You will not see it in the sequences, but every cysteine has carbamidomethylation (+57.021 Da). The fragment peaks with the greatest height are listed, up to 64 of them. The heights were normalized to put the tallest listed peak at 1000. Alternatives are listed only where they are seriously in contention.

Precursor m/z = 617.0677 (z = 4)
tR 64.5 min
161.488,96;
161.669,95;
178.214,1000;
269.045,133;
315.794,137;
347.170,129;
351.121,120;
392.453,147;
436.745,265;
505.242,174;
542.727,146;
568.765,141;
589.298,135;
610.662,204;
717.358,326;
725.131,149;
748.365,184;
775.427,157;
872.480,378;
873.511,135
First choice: KGFGDPFSGK(+114.04)DPFVPSSAAKPSK [about even] / K(+114.04)GFGDPFSGKDPFVPSSAAKPSK [less likely]
Explained peaks under the best match:
  436.75 y9 2+
  505.24 b5
  775.43 y8
  872.48 y9

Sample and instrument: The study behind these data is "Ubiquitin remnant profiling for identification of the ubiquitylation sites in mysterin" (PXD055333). The sample originates from Homo sapiens. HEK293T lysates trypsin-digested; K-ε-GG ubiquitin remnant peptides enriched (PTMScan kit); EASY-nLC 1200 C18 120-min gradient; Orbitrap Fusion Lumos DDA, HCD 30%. The sample: strain: HEK293T; material: cells; extract: K-ε-GG ubiquitin remnant peptide enrichment. Proteins were proteolysed with trypsin. Acquisition: HCD on Orbitrap Fusion Lumos.